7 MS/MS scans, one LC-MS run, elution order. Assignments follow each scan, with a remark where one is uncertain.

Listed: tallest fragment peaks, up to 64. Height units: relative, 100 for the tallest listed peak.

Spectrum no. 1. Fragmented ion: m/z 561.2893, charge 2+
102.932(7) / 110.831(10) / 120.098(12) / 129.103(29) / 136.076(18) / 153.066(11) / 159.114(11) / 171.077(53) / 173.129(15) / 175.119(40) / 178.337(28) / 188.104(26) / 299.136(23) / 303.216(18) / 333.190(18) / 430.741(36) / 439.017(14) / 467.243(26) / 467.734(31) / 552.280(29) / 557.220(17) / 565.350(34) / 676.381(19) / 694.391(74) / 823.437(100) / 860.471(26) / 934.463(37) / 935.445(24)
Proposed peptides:
1) (+27.99)-AAQEEYVKR, 90%
Annotation:
136.08,imm. Y
153.07,b2-H2O
171.08,b2
175.12,y1
299.14,b3
303.22,y2
467.24,y7-H2O²⁺
467.73,y7-NH3²⁺
552.28,prec-H2O²⁺
557.22,b5
565.35,y4
676.38,y5-H2O
694.39,y5
823.44,y6
934.46,y7-NH3

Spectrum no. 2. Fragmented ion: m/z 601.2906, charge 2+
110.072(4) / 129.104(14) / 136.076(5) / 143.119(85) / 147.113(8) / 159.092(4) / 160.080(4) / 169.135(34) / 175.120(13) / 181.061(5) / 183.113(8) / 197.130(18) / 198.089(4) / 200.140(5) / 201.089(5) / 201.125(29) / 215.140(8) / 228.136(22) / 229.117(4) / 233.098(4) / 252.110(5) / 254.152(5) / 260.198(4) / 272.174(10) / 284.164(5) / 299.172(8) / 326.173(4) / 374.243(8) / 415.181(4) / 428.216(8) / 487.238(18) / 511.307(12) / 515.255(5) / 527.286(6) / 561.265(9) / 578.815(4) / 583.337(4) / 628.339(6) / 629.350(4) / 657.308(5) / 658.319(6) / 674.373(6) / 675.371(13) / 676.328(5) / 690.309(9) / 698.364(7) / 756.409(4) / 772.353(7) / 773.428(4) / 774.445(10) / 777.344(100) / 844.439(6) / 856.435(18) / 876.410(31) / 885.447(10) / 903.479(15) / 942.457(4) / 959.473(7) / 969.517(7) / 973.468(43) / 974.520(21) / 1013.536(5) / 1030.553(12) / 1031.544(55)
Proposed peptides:
1) DLPVSEQQ(+0.98)ER, 50%
2) DLPVSEQ(+0.98)QER, 50%
Annotation under the best match:
175.12,y1
201.13,a2
229.12,b2
284.16,int. PVS
326.17,b3
487.24,y8²⁺
561.27,y4
690.31,y5
777.34,y6
876.41,y7
973.47,y8

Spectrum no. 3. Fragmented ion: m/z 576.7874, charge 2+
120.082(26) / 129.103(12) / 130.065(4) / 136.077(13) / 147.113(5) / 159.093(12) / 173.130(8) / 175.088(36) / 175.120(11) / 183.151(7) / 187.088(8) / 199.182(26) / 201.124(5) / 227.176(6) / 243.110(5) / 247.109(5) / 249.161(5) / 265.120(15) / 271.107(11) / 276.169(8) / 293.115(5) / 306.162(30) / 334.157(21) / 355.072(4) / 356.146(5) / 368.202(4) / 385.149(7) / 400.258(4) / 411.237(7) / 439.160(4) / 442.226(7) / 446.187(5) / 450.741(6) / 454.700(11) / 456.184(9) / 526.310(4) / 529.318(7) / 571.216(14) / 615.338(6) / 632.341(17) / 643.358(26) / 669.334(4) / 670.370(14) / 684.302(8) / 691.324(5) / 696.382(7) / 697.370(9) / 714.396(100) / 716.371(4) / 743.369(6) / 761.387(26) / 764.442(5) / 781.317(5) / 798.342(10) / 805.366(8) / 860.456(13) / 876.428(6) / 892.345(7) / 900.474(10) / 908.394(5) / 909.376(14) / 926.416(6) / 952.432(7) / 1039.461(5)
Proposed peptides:
1) EYVESQLQ(+0.98)R, 35%
2) EYVESQ(+0.98)LQR, 30%
3) other, 35%
Annotation under the best match:
136.08,imm. Y
175.12,y1
265.12,a2
293.12,b2
632.34,y5
743.37,y6-H2O
761.39,y6
860.46,y7

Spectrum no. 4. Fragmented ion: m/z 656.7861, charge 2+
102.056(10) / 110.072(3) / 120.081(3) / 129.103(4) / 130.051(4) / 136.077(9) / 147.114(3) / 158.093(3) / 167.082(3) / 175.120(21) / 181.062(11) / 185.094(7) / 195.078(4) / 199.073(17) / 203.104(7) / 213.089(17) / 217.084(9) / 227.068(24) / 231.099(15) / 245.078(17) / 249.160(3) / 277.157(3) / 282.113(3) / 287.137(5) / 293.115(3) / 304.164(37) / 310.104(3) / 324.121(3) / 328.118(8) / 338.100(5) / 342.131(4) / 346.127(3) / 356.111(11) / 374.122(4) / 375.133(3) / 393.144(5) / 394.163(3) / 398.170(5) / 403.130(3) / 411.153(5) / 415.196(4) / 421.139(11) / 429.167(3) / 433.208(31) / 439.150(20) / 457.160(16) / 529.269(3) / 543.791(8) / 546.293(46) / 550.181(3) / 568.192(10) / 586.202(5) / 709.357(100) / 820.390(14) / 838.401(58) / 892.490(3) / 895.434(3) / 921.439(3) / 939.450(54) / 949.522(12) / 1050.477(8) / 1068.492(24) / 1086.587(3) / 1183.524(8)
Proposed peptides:
1) EDQ(+0.98)TEYLEER, 99%
Annotation:
102.06,a1
136.08,imm. Y
158.09,y1-NH3
175.12,y1
203.10,int. Q(+0.98)T-CO
213.09,int. Q(+0.98)T-H2O
217.08,a2
227.07,b2-H2O
231.10,int. Q(+0.98)T
245.08,b2
249.16,int. YL-CO
277.16,int. YL
287.14,y2-NH3
293.12,int. EY
304.16,y2
346.13,a3
356.11,b3-H2O
374.12,b3
394.16,int. TEY
415.20,y3-H2O
433.21,y3
457.16,b4-H2O
529.27,y4-NH3
546.29,y4
586.20,b5-H2O
709.36,y5
820.39,y6-H2O
838.40,y6
921.44,y7-H2O
939.45,y7
1050.48,y8-H2O
1068.49,y8
1183.52,y9

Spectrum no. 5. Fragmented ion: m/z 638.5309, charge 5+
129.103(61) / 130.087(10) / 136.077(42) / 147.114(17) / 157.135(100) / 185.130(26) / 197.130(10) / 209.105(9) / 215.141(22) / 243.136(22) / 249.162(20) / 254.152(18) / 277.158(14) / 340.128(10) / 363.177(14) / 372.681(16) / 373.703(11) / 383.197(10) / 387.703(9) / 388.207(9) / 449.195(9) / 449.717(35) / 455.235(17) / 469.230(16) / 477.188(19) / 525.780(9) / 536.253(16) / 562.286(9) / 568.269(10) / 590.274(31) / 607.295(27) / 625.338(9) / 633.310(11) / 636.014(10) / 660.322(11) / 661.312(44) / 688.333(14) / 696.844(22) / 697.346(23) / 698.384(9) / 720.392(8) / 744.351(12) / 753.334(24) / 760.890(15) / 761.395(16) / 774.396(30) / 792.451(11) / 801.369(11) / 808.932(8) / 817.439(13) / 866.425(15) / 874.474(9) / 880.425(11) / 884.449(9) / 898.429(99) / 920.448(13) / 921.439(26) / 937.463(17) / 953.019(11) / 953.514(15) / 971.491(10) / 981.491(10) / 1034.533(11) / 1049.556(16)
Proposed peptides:
1) ALSDHHIYLEGTLLKPNM(+57.02)VTPGHAC(+57.02)TQK, 30%
2) other, 70%
Annotation:
129.10,y1-H2O
130.09,y1-NH3
136.08,imm. Y
147.11,y1
157.14,a2
185.13,b2
197.13,int. TL-H2O
209.11,int. HA
215.14,int. TL
243.14,int. LE
249.16,int. IY-CO
254.15,b3-H2O
277.16,int. IY
340.13,int. SDH
372.68,y6²⁺
387.70,b7²⁺
388.21,b7²⁺ iso1
449.72,y8²⁺
469.23,b8²⁺
477.19,int. SDHH
525.78,b9²⁺
536.25,y4
607.30,y5
660.32,b12-H2O²⁺
661.31,b6
744.35,y6
774.40,b7
801.37,y7
880.43,y8-H2O
898.43,y8
937.46,b8

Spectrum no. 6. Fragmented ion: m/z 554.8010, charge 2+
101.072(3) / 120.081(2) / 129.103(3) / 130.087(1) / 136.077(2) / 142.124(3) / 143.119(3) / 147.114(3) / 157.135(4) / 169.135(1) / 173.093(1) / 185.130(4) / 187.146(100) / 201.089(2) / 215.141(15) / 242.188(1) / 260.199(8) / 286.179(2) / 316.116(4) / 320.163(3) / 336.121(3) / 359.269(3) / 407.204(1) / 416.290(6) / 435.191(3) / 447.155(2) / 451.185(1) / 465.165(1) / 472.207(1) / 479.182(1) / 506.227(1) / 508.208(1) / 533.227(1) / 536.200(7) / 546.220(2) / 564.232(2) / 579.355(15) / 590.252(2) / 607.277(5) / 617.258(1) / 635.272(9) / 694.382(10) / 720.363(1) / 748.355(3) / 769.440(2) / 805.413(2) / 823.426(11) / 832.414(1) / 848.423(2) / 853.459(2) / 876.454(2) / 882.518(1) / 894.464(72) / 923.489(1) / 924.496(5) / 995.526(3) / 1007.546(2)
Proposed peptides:
1) TIAQ(+0.98)DYGVLK, 99%
Annotation:
129.10,y1-H2O
130.09,y1-NH3
136.08,imm. Y
147.11,y1
157.14,int. IA-CO
173.09,int. AQ(+0.98)-CO
185.13,int. IA
187.15,a2
201.09,int. AQ(+0.98)
215.14,b2
242.19,y2-H2O
260.20,y2
286.18,b3
316.12,int. AQ(+0.98)D
320.16,int. YGV
336.12,int. DYG
359.27,y3
416.29,y4
435.19,int. DYGV
465.17,int. Q(+0.98)DYG
479.18,int. AQ(+0.98)DY
579.36,y5
694.38,y6
805.41,y7-H2O
823.43,y7
876.45,y8-H2O
894.46,y8
1007.55,y9

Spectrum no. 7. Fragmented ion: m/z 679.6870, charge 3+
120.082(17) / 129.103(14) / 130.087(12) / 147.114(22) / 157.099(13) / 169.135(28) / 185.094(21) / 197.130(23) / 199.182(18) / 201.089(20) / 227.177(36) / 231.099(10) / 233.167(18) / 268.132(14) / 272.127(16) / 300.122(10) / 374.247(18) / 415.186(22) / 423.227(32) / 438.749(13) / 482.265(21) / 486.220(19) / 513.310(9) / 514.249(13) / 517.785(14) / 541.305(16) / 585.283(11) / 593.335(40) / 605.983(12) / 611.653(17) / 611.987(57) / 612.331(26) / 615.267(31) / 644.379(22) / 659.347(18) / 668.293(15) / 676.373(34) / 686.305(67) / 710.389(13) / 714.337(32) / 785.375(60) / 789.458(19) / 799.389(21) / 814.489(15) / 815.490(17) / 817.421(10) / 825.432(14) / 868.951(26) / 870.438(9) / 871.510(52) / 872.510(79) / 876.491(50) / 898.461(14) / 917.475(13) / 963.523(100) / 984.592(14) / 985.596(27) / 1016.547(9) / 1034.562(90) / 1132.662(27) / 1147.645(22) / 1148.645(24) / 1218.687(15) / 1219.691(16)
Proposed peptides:
1) PSTEAEALASSLMGLFEKR, 75%
2) other, 25%
Annotation:
120.08,imm. F
157.10,a2
185.09,b2
268.13,b3-H2O
415.19,b4
486.22,b5
615.27,b6
668.29,b7-H2O
676.37,y12²⁺
686.31,b7
799.39,b8

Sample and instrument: Species sampled: Homo sapiens. Sample conditions: strain: RKO; material: cell lysate; health: colorectal cancer; treatment: glyceraldehyde 3-phosphate. Enzyme used for proteolysis: trypsin. MS instrument: Orbitrap Fusion Lumos | fragmentation: HCD.